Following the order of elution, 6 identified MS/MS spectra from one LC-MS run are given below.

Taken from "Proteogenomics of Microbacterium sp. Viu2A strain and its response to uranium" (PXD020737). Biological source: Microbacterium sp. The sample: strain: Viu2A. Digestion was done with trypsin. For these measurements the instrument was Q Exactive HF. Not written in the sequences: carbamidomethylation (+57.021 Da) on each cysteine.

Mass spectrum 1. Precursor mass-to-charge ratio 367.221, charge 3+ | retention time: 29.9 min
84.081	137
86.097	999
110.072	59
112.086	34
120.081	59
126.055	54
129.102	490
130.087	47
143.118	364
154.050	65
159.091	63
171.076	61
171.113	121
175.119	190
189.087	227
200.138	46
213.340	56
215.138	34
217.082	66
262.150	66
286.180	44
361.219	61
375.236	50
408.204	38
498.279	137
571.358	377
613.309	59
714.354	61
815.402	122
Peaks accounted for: 175.119: y1 | 262.150: y2 | 375.236: y3 | 571.358: y5 | 286.180: y5^2+ | 217.082: b2 | 189.087: a2 | 361.219: precursor-H2O^3+ | 200.138: int. AK | 84.081: imm(K-NH3) | 86.097: imm(L/I) | 112.086: imm(R-NH3)
Peptide candidates:
* SEIAKPVLSR - 0.99
Monoisotopic mass: 1098.6397 Da
Intensity explained: 55%
Bonds covered: 5 of 9
Probable second peptide in the scan: LGITTDHVSR, 3+, precursor 366.87. Ions: 171.113: b2 | 498.279: y4 | 613.309: y5 | 714.354: y6 | 815.402: y7

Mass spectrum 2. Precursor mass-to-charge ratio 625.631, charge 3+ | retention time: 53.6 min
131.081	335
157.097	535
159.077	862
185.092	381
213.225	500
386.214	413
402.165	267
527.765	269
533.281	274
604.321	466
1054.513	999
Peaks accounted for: 386.214: y4 | 533.281: y5 | 604.321: y6 | 1054.513: y11 | 527.765: y11^2+ | 159.077: b2 | 131.081: a2 | 157.097: int. VG | 185.092: int. SP
Peptide candidates:
* SASPSEYVGANAHAFGPGR - 0.90
Monoisotopic mass: 1873.8707 Da
Intensity explained: 86%
Bonds covered: 5 of 18

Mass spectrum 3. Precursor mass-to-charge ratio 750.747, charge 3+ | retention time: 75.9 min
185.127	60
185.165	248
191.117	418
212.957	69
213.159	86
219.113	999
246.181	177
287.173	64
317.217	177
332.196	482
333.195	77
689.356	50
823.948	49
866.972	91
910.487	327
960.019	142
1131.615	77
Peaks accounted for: 246.181: y2 | 317.217: y3 | 1131.615: y12 | 866.972: y18^2+ | 910.487: y19^2+ | 960.019: y20^2+ | 219.113: b2 | 332.196: b3 | 191.117: a2 | 185.127: int. AI | 185.165: int. IV-CO | 213.159: int. IV
Peptide candidates:
* FAIVSSTSVARPLAGGANYAAVK - 0.90
Monoisotopic mass: 2249.2168 Da
Intensity explained: 91%
Bonds covered: 7 of 22

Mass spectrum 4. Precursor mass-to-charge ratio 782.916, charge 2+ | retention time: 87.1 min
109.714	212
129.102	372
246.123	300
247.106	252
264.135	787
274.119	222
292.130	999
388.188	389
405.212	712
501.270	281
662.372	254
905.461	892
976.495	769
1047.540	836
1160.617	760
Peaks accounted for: 662.372: y6 | 905.461: y9 | 976.495: y10 | 1047.540: y11 | 1160.617: y12 | 292.130: b2 | 405.212: b3 | 129.102: y1-H2O | 274.119: b2-H2O | 388.188: b3-NH3 | 501.270: b4-NH3 | 264.135: a2
Peptide candidates:
* QYILAAGADLSDISK - 0.90
Monoisotopic mass: 1563.8144 Da
Intensity explained: 90%
Bonds covered: 6 of 14

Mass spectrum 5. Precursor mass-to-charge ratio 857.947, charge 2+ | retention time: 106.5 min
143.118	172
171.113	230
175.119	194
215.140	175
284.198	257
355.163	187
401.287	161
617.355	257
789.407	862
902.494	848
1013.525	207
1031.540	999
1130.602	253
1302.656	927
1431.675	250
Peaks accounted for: 175.119: y1 | 401.287: y3 | 617.355: y5 | 789.407: y7 | 902.494: y8 | 1031.540: y9 | 1130.602: y10 | 1302.656: y12 | 1431.675: y13 | 171.113: b2 | 284.198: b3 | 1013.525: y9-H2O | 143.118: a2
Peptide candidates:
* GLLEGDVEIGDTDLLR - 0.99
Monoisotopic mass: 1713.8785 Da
Intensity explained: 94%
Bonds covered: 10 of 15

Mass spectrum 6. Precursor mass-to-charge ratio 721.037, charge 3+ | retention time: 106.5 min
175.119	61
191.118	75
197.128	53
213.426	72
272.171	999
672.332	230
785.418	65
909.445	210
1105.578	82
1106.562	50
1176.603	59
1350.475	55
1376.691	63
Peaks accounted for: 175.119: y1 | 272.171: y2 | 672.332: y6 | 785.418: y7 | 909.445: b7 | 1105.578: b9 | 1176.603: b10 | 1376.691: b12 | 191.118: a2 | 197.128: int. PV
Peptide candidates:
* AFYERIEPVAEALGDLDPR - 0.90
Monoisotopic mass: 2160.0851 Da
Intensity explained: 91%
Bonds covered: 7 of 18